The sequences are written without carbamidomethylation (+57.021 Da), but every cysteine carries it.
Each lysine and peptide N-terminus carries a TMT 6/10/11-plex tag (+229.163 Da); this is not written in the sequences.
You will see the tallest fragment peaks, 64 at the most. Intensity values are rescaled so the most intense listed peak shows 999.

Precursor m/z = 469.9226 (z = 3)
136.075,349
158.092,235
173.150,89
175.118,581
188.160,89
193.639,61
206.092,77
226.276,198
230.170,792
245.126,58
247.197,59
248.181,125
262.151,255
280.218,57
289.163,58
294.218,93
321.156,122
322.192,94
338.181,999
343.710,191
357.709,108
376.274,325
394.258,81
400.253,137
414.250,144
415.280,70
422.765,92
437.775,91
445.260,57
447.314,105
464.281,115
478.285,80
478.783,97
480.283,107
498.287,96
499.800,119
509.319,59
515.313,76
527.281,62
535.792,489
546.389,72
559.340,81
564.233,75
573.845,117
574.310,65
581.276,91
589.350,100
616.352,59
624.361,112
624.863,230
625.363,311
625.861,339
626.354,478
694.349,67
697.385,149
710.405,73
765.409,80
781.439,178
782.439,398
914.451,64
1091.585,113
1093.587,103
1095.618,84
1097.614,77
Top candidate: REQALQDYR, confident
PTMs: only the fixed ones
Elemental formula: C57[13C]4H99N18[15N]O19
Intensity explained: 45%
Bonds covered: 7 of 8
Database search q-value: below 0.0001
Neutral mass: 1406.746 Da
Residues the ladder does not order: Q6-D7
Peak identities: 136.08 imm. Y, 158.09 y1-NH3, 175.12 y1, 193.64 b1^2, 230.17 intact tag, 321.16 y2-NH3, 322.19 b3^2, 338.18 y2, 357.71 b4^2, 414.25 b5^2, 498.29 b2-NH3, 515.31 b2, 527.28 b7-NH3^2, 535.79 b7^2, 625.36 b3-H2O, 694.35 y5, 697.39 b4-NH3

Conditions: Source organism: Homo sapiens. Sample conditions: strain: SaOS-2; material: osteosarcoma cells; tmt mix: MST4 overexpression and empty vector control, three replicates each. Proteolytic enzyme: trypsin. Data were collected with HCD fragmentation on Orbitrap Fusion.